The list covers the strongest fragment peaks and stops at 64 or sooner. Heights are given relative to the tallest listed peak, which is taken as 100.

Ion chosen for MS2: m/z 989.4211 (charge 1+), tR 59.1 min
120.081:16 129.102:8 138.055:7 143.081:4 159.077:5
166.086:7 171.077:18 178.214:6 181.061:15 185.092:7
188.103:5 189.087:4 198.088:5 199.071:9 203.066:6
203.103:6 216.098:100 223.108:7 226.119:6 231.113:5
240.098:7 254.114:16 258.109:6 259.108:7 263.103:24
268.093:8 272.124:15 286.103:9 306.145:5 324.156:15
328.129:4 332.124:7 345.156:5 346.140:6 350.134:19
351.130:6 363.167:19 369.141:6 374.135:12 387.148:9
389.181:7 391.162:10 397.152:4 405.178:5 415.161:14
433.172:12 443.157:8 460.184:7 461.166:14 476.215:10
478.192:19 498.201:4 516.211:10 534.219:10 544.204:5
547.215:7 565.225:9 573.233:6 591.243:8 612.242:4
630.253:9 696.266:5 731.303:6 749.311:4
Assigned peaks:
120.081  F immonium
166.086  y1
188.103  a2
216.098  b2
223.108  y2
306.145  y3-H2O
324.156  y3
332.124  internal-FDS-H2O
350.134  internal-FDS
363.167  b3
391.162  internal-QFD
460.184  b4-H2O
461.166  b4-NH3
478.192  b4
547.215  b5-H2O
565.225  b5
749.311  b7-H2O
Leading candidate: SQFDSTTGF (99%)
Mods: none | Bonds covered: 7 of 8 | Protein: BET1 homolog (BET1, O15155) | Neutral mass: 988.414 Da

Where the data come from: The biological source of the sample is Homo sapiens. Sample details: extract: HLA-I bound peptides (immunoprecipitation). Sample preparation did not include digestion with a protease. The measurements used Orbitrap Fusion Lumos as the mass spectrometer and HCD for fragmentation.